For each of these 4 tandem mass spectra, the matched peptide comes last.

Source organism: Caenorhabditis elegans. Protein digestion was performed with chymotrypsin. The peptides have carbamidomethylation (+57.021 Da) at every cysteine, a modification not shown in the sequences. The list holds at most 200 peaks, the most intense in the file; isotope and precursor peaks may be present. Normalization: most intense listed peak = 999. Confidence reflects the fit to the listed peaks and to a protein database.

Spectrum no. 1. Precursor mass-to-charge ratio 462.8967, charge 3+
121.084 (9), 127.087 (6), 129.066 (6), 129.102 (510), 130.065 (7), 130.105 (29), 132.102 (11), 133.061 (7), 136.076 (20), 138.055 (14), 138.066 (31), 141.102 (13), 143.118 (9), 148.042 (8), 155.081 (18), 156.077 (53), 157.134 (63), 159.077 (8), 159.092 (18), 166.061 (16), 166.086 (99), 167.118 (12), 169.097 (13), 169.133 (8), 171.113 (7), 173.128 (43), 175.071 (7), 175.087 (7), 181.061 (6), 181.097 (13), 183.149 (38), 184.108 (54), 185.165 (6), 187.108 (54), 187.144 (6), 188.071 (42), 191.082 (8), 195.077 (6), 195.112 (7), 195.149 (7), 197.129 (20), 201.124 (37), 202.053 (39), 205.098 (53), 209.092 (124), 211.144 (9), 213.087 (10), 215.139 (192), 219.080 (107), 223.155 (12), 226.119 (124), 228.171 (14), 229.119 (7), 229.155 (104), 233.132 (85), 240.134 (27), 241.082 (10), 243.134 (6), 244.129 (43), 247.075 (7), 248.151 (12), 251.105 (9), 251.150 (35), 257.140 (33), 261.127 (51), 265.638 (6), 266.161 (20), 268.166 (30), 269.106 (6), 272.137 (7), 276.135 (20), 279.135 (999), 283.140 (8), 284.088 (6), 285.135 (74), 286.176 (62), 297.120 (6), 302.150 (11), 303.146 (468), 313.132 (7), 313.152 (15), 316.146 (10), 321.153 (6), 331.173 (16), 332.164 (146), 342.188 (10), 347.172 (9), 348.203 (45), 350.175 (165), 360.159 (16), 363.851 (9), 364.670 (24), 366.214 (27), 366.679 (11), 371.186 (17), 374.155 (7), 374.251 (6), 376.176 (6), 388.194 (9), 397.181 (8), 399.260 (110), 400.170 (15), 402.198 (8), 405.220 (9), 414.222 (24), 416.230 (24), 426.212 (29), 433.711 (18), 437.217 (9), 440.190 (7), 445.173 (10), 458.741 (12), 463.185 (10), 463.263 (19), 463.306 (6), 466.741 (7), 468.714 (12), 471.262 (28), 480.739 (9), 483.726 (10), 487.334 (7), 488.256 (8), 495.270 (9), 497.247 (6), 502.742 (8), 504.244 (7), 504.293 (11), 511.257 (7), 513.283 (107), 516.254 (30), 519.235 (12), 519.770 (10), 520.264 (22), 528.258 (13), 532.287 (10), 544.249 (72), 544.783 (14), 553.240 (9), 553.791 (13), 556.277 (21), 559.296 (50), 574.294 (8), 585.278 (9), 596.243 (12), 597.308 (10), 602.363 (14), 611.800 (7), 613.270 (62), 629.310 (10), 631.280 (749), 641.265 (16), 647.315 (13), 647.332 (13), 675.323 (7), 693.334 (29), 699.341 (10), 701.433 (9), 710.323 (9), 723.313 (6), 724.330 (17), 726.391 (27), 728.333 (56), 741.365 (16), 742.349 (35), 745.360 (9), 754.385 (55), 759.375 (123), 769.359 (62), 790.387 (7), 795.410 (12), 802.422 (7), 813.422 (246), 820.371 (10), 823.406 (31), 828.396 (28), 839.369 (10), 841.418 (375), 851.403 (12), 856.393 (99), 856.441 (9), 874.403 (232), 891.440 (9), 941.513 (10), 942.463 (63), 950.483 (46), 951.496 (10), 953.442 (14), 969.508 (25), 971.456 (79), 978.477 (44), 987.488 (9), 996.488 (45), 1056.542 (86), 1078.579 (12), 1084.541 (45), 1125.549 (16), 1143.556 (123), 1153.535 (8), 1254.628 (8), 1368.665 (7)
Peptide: DKSSRGQDPLHF
Match confidence: confident
Calculated mass: 1385.6688 Da | Error: -0.4 ppm | Order not shown by the fragments: D1-K2, S3-R5, G6-Q7
Peaks accounted for: 279.14 -> b5-NH3^2+; 303.15 -> y2; 874.40 -> b8; 226.12 -> b2-H2O; 1143.56 -> y10; 759.38 -> b7; 513.28 -> y4; 166.09 -> y1; 856.39 -> b8-H2O; 1056.54 -> a10; 971.46 -> b9; 285.14 -> y2-H2O; 348.20 -> internal PLH; 1084.54 -> b10; 244.13 -> b2; 742.35 -> b7-NH3; 416.23 -> y3; 371.19 -> b7-H2O^2+; 741.37 -> b7-H2O; 1125.55 -> y10-H2O; 331.17 -> internal SSR; 313.15 -> b3-H2O; 953.44 -> b9-H2O; 342.19 -> internal RGQ; 388.19 -> internal SSRG; 495.27 -> y4-H2O; 574.29 -> b5; 1254.63 -> y11-NH3

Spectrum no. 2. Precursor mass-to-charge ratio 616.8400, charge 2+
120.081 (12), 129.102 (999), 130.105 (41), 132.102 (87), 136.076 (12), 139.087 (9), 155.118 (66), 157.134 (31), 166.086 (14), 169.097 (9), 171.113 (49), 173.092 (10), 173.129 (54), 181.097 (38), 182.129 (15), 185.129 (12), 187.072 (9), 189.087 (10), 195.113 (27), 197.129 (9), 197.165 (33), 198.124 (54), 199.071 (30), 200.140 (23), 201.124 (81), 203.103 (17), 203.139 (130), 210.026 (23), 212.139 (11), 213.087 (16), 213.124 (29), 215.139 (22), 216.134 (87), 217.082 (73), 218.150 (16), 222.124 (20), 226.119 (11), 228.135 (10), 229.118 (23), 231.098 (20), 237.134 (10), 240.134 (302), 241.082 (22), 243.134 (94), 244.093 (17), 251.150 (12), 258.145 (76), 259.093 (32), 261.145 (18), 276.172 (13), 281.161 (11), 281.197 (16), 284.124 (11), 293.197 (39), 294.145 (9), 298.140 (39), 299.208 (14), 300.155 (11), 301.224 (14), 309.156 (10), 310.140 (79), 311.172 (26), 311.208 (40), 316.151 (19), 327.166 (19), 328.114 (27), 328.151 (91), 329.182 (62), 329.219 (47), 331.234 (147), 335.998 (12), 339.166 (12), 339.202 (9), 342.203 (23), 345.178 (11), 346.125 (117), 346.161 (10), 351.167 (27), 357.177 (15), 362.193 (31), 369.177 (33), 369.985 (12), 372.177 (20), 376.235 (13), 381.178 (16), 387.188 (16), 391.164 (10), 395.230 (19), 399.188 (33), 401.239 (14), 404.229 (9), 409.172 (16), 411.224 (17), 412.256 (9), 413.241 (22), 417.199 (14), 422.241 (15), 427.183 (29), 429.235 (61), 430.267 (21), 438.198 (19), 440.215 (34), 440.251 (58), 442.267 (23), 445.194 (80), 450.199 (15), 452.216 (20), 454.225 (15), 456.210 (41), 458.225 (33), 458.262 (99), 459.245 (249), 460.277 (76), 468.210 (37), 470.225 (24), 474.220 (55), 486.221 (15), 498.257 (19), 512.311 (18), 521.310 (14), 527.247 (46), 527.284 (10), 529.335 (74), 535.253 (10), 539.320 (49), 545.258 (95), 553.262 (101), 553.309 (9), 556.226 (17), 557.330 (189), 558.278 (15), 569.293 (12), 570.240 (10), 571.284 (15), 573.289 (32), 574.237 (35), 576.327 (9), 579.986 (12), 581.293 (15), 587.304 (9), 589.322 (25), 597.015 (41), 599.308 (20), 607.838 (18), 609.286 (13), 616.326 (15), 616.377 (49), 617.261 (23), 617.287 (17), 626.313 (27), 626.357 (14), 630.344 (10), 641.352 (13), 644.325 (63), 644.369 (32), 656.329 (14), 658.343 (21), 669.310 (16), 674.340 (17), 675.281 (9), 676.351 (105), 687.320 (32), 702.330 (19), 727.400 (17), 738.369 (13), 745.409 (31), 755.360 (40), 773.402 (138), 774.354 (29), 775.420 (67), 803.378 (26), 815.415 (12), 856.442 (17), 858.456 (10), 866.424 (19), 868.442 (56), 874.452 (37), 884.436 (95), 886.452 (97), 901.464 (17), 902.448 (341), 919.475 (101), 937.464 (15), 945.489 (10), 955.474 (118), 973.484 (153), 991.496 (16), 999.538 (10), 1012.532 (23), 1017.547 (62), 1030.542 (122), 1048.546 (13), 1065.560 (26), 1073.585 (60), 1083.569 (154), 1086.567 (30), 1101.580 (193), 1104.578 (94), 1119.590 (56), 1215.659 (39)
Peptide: KSLEVSEEKAL
Match confidence: confident
Calculated mass: 1231.6660 Da | Error: -0.4 ppm | Order not shown by the fragments: none
Peaks accounted for: 902.45 -> b8; 1101.58 -> b10; 557.33 -> b5; 1083.57 -> b10-H2O; 331.23 -> y3; 773.40 -> b7; 203.14 -> y2; 1030.54 -> b9; 346.13 -> internal SEE; 676.35 -> y6; 458.26 -> b4; 886.45 -> y8-H2O; 884.44 -> b8-H2O; 1104.58 -> y10; 216.13 -> b2; 132.10 -> y1; 445.19 -> internal EVSE; 460.28 -> y4; 529.34 -> a5; 775.42 -> y7; 329.18 -> internal EKA; 1017.55 -> y9; 429.24 -> internal SLEV; 1073.59 -> a10; 440.25 -> b4-H2O; 474.22 -> internal SEEK; 198.12 -> b2-H2O; 539.32 -> b5-H2O; 329.22 -> b3; 311.21 -> b3-H2O; 298.14 -> internal EVS-H2O; 874.45 -> a8; 369.18 -> internal EEK-H2O; 458.23 -> internal EEKA; 745.41 -> a7; 1086.57 -> y10-H2O; 328.11 -> internal SEE-H2O; 311.17 -> internal EKA-H2O; 589.32 -> y5; 1012.53 -> b9-H2O; 442.27 -> y4-H2O; 342.20 -> internal LEV; 658.34 -> y6-H2O; 430.27 -> a4; 316.15 -> internal EVS; 607.84 -> p-H2O^2+; 387.19 -> internal EEK; 301.22 -> a3; 626.36 -> b6-H2O; 185.13 -> y2-H2O; 999.54 -> y9-H2O

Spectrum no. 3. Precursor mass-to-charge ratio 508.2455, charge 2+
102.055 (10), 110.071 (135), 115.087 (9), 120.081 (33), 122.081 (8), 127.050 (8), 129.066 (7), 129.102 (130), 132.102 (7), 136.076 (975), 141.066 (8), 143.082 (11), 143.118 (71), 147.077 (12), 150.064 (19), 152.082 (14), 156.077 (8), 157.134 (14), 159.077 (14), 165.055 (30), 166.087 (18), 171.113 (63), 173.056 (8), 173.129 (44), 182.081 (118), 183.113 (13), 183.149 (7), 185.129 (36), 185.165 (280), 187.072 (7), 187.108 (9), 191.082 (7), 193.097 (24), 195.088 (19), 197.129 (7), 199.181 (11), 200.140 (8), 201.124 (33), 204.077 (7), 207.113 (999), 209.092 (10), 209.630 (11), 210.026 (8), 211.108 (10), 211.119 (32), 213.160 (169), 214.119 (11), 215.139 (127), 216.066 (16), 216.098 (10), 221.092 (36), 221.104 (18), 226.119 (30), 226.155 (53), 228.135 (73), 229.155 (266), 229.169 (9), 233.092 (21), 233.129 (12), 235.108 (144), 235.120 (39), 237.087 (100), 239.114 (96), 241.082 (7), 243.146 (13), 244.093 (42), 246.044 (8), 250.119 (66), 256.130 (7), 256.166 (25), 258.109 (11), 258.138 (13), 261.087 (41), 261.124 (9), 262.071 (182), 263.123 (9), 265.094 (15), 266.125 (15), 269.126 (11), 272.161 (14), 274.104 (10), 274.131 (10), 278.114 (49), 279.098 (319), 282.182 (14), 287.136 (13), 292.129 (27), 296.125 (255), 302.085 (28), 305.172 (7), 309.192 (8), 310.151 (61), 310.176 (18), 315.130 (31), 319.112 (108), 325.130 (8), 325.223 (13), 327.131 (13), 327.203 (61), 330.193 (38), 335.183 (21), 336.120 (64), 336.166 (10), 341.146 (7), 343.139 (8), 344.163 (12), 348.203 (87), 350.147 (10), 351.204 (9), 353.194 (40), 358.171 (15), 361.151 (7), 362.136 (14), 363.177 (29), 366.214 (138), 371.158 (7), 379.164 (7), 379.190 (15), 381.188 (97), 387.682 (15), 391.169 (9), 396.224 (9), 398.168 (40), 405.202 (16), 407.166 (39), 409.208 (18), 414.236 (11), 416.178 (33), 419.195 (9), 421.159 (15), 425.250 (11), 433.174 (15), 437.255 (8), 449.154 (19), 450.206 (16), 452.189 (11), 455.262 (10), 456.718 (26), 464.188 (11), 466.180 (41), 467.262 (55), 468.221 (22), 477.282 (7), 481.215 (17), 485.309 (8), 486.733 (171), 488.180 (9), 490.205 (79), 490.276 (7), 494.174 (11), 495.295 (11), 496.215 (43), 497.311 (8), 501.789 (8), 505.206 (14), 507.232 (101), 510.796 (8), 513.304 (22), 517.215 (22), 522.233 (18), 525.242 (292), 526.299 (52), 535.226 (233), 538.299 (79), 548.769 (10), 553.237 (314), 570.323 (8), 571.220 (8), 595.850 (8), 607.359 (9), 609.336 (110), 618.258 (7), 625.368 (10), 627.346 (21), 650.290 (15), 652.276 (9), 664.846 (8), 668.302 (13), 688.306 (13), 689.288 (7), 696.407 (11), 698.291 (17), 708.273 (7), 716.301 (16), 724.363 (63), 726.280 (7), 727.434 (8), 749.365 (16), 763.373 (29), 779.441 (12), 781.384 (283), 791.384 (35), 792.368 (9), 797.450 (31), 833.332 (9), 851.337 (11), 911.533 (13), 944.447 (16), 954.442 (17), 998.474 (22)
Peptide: AYGDAATHPL
Match confidence: confident
Calculated mass: 1014.4771 Da | Error: -0.6 ppm | Order not shown by the fragments: none
Peaks accounted for: 207.11 -> a2; 136.08 -> imm Y; 781.38 -> y8; 229.16 -> y2; 235.11 -> b2; 366.21 -> y3; 110.07 -> imm H; 609.34 -> y6; 381.19 -> internal AATH; 348.20 -> y3-H2O; 538.30 -> y5; 336.12 -> internal YGD; 724.36 -> y7; 310.15 -> internal ATH; 467.26 -> y4; 244.09 -> internal GDA; 315.13 -> internal GDAA; 763.37 -> y8-H2O; 292.13 -> b3; 944.45 -> y9; 258.11 -> internal DAA; 336.17 -> internal THP; 132.10 -> y1; 305.17 -> y6^2+

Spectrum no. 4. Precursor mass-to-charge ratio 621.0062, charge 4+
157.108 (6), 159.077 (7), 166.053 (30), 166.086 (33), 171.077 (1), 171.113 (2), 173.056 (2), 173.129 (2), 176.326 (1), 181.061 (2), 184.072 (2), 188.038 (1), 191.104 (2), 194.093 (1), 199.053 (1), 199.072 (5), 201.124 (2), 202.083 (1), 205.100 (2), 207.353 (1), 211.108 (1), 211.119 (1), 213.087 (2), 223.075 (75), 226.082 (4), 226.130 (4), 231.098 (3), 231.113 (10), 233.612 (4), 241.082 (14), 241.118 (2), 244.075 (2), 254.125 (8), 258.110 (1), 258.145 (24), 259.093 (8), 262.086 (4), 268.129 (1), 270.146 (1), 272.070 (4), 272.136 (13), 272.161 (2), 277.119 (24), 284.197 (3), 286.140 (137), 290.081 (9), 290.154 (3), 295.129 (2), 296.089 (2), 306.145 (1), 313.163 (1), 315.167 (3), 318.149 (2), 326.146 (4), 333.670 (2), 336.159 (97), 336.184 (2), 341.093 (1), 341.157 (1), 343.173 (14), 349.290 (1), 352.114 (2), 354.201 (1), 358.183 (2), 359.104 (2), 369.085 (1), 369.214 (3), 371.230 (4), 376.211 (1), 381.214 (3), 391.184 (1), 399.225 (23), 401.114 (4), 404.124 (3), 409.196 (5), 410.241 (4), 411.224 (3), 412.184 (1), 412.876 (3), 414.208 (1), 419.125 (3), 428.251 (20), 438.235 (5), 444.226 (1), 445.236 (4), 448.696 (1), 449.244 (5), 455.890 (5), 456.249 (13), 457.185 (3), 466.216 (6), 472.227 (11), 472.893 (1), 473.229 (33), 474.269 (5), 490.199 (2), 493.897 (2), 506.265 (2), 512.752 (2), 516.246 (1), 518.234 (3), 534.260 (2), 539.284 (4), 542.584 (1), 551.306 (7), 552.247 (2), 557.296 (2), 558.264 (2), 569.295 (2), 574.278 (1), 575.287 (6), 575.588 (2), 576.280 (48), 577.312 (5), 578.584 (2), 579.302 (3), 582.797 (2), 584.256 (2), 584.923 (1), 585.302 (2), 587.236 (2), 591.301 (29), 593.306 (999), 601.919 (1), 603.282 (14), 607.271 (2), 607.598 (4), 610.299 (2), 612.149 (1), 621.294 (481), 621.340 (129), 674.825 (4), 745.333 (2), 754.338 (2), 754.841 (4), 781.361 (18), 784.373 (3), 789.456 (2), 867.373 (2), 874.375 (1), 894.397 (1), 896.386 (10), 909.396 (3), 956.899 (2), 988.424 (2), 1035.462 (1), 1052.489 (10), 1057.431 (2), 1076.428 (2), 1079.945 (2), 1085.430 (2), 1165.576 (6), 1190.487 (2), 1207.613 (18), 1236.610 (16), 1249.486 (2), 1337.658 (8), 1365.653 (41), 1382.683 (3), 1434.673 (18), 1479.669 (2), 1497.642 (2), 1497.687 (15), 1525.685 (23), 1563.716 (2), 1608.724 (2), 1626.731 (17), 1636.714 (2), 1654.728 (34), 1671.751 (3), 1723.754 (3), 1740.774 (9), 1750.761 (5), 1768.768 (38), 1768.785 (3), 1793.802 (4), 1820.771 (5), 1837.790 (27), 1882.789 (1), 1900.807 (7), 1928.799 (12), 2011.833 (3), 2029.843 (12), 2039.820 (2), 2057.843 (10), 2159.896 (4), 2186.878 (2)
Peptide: RDHGISDDRIAECENCEEEF
Match confidence: probable
Calculated mass: 2479.9969 Da | Error: -0.5 ppm | Order not shown by the fragments: R1-D2
Peaks accounted for: 1365.65 -> b12; 1768.77 -> b15; 1654.73 -> b14; 166.09 -> y1; 277.12 -> y2-H2O; 1525.69 -> b13; 781.36 -> b7; 1626.73 -> a14; 1236.61 -> b11; 1497.69 -> a13; 272.14 -> b2; 2029.84 -> a17; 1928.80 -> b16; 2057.84 -> b17; 896.39 -> b8; 1052.49 -> b9; 1740.77 -> a15; 254.13 -> b2-H2O; 1337.66 -> a12; 1900.81 -> a16; 551.31 -> a5; 466.22 -> b4; 1165.58 -> b10; 1750.76 -> b15-H2O; 455.89 -> b12^3+; 409.20 -> b3; 233.61 -> b4^2+; 579.30 -> b5; 290.15 -> b5^2+; 518.23 -> b9-NH3^2+; 412.88 -> b11^3+; 2186.88 -> b18; 1636.71 -> b14-H2O; 205.10 -> b3^2+; 333.67 -> b6^2+; 754.34 -> b13-H2O^2+; 552.25 -> b14^3+; 1085.43 -> b18-NH3^2+; 610.30 -> b11-NH3^2+; 2039.82 -> b17-H2O; 295.13 -> y2; 448.70 -> b8^2+; 1035.46 -> b9-NH3; 391.18 -> b7^2+